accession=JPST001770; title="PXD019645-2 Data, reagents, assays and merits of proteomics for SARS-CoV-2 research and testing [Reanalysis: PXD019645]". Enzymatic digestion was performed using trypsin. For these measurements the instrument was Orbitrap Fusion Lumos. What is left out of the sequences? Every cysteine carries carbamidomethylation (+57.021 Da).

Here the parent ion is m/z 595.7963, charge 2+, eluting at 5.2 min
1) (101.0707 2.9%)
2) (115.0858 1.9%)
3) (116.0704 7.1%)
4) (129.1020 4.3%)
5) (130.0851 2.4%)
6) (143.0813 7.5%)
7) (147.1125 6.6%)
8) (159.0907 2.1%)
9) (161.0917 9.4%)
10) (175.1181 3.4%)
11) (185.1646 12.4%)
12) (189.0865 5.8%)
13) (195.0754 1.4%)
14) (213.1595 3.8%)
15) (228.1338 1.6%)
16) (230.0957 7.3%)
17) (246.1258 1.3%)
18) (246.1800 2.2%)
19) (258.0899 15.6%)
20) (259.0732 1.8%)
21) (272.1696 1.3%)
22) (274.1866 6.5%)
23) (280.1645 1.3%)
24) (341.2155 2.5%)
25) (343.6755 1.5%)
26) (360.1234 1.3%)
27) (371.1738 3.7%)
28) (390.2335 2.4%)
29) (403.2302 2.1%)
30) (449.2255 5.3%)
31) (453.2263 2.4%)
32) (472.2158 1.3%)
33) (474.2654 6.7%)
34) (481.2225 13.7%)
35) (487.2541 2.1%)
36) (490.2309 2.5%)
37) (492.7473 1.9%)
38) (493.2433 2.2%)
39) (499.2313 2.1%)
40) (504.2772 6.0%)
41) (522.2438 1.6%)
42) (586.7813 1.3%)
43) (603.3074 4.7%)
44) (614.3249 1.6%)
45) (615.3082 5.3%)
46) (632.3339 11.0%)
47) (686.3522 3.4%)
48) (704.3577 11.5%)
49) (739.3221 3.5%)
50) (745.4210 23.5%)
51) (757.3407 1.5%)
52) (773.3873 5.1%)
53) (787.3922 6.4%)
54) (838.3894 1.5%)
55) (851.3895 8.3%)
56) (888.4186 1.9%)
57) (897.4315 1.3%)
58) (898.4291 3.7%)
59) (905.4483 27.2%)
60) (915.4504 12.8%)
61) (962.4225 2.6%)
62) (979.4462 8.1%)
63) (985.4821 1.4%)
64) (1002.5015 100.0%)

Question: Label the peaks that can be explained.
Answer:
y1 +K	147.1125
y2 +V	246.1800
y4 +GS	390.2335
y5 +N	504.2772
y6 +Q	632.3339
y7 +I	745.4210
y8 +C	905.4483
y8^2	453.2263
y9 +P	1002.5015
b2 +ST	189.0865
y1-H2O	129.1020
y1-NH3	130.0851
y5-NH3	487.2541
y6-H2O	614.3249
y6-NH3	615.3082
y8-NH3	888.4186
y9-NH3	985.4821
y9-H2O^2	492.7473
y9-NH3^2	493.2433
a2	161.0917
int PC-CO	230.0957
int PC	258.0899
int PCI	371.1738
int PCIQ	499.2313
imm(Q)	101.0707

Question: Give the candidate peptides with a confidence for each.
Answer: STPCIQNGSVK (confidence 99%)
Probable co-eluting peptide: IVQM[Oxidation]TEAEVR [z=2] - y1 175.1181, b2 213.1595, y2 274.1866, b3 341.2155, y3 403.2302, y4 474.2654, y5 603.3074, y6 704.3577, y7 851.3895, y8 979.4462